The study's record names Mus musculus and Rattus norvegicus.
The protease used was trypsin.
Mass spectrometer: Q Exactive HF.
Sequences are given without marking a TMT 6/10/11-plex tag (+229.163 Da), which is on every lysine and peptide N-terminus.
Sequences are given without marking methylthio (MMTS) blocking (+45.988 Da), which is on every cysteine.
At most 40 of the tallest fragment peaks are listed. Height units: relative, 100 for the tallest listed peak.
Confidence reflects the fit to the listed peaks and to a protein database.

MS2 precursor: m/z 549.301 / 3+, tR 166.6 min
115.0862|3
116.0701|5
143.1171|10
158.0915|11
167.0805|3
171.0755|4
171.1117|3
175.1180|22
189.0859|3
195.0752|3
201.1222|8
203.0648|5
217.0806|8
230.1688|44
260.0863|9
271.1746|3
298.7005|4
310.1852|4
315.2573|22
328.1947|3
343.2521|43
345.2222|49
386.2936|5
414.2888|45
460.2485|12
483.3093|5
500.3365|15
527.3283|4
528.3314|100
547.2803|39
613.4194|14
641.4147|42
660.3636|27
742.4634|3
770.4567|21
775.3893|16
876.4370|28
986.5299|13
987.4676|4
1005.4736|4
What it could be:
1. IANLQ[+0.9840]TDLSDGLR (very high)
Mods: deamidation on Q5; Theoretical neutral mass: 1644.8886 Da; Backbone bonds with an ion: 11 of 12; Neutral mass: 1644.881 Da; Order not fixed by the main ion series: G11-L12
Matched peaks: internal-GL-CO 143.1171 | y1-NH3 158.0915 | internal-GL 171.1117 | y1 175.1180 | internal-TD-CO 189.0859 | internal-LS 201.1222 | internal-SD 203.0648 | internal-TD 217.0806 | intact tag 230.1688 | internal-SDG 260.0863 | y2-NH3 271.1746 | a1 315.2573 | y3-NH3 328.1947 | b1 343.2521 | y3 345.2222 | a2 386.2936 | b2 414.2888 | y4 460.2485 | a3 500.3365 | b3 528.3314 | y5 547.2803 | a4 613.4194 | b4 641.4147 | y6 660.3636 | a5 742.4634 | b5 770.4567 | y7 775.3893 | y8 876.4370 | b7 986.5299 | y9-H2O 987.4676 | y9 1005.4736